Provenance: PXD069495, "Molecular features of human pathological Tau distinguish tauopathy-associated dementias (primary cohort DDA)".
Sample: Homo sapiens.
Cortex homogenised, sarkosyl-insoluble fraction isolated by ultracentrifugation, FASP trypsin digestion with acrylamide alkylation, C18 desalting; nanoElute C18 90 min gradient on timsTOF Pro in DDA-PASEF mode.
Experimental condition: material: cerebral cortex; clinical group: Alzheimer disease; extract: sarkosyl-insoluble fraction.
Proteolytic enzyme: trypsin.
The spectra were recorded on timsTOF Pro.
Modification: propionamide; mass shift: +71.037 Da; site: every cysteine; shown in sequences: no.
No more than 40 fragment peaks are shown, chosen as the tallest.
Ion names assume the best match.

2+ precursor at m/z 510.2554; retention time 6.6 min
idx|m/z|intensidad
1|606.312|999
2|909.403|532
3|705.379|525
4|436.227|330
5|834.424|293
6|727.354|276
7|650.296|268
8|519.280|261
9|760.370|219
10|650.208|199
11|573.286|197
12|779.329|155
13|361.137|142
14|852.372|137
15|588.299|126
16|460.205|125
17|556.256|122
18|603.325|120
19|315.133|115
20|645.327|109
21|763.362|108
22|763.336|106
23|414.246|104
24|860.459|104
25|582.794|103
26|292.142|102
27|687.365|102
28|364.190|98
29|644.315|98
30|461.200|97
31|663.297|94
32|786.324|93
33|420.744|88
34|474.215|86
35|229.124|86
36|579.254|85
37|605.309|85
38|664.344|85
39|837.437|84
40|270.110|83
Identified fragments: 519.280 (y5), 606.312 (y6), 705.379 (y7), 834.424 (y8), 315.133 (b3), 588.299 (y6-H2O), 687.365 (y7-H2O), 361.137 (int SSAD)
ID: ANEVSSADVK
Match probability: 90%
Formula: C41H70N12O18 | Theoretical neutral mass: 1018.4931 Da | Explained intensity: 36% | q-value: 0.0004 | Protein: Limbic system-associated membrane protein (LSAMP, Q13449) | Protein positions: 200-209 | Taxon: Homo sapiens | Cleavage: one end was not made by the enzyme | Residues the ladder does not order: A1-N2, S6-K10